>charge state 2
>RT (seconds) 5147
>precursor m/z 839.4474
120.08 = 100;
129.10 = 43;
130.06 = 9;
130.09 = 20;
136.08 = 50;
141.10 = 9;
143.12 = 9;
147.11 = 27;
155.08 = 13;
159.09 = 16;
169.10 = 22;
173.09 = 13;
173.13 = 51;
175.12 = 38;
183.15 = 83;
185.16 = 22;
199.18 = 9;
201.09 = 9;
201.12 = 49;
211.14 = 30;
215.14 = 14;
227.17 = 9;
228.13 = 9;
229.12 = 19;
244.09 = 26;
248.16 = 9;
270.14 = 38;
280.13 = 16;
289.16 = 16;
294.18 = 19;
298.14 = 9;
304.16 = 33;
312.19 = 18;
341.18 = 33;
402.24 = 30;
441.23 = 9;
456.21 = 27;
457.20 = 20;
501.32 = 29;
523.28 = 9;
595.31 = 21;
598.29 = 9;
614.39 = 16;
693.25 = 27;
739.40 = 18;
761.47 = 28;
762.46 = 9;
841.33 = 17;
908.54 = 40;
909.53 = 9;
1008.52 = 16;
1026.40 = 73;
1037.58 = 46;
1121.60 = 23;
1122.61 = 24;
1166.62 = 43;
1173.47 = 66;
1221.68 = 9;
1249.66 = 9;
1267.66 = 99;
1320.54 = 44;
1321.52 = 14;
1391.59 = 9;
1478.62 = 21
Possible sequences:
1. EAPITEEFFIVINR (99%)
Elemental formula: C78H120N18O23; Calculated mass: 1676.8774 Da; Backbone bonds with an ion: 12 of 13; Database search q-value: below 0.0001; Source protein: Conserved oligomeric Golgi complex subunit 6 (100114404, A0A7M7G1N8); Position in protein: 157-170; Stretches of unproven order: E1-A2
Annotation: 120.08: imm F; 173.09: a2; 175.12: y1; 201.09: b2; 270.14: a3; 280.13: b3-H2O; 289.16: y2; 294.18: PIT-H2O internal; 298.14: b3; 312.19: PIT internal; 402.24: y3; 441.23: PITE internal; 501.32: y4; 614.39: y5; 739.40: y12++; 761.47: y6; 908.54: y7; 1037.58: y8; 1166.62: y9; 1249.66: y10-H2O; 1267.66: y10

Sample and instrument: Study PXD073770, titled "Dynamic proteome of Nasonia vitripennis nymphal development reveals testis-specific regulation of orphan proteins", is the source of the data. The sample comes from Nasonia vitripennis. Digested with trypsin. Tandem mass spectra were obtained on Q Exactive HF.